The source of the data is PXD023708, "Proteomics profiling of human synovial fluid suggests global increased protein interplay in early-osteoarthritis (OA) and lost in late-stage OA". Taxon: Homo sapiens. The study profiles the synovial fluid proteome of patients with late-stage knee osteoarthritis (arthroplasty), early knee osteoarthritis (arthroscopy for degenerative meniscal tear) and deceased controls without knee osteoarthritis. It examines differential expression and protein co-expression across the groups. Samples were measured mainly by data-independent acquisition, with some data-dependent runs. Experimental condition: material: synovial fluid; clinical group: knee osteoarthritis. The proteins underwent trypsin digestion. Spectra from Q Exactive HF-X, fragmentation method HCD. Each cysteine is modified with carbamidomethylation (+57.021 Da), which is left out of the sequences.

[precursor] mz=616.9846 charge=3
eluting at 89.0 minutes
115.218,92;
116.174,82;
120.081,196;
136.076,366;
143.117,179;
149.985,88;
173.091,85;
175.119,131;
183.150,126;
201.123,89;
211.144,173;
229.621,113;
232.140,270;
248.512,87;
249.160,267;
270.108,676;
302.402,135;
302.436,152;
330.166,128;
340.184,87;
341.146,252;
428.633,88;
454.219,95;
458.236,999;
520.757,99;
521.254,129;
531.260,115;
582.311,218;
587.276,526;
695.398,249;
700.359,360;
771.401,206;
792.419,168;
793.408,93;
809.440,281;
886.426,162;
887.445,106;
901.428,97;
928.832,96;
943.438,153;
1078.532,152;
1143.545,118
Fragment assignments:
  175.119 y1 +R
  232.140 y2 +G
  458.236 y4 +PE
  229.621 y4 2+
  587.276 y5 +E
  700.359 y6 +L
  771.401 y7 +A
  886.426 y8 +D
  943.438 y9 +G
  520.757 y10 2+ +P
  211.144 b2 +PL
  582.311 b5 +IEE
  695.398 b6 +L
  809.440 b7 +N
  1078.532 b10 +PGD
  792.419 b7-NH3
  183.150 a2
  270.108 PGD internal
  340.184 LEP internal
  341.146 PGDA internal
  521.254 y10 2+ 13C
Candidate: PLIEELNPGDALEPEGR
Probability correct: 99%
Mods: none | Chemical formula: C80H129N21O29 | Monoisotopic mass: 1847.9265 Da | Precursor mass error: +3.0 ppm | Bonds covered: 12 of 16 | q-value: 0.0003 | Protein: Cartilage acidic protein 1 (CRTAC1, Q9NQ79) | Protein positions: 387-403 | Measured neutral mass: 1847.932 Da | Termini: one end was not made by the enzyme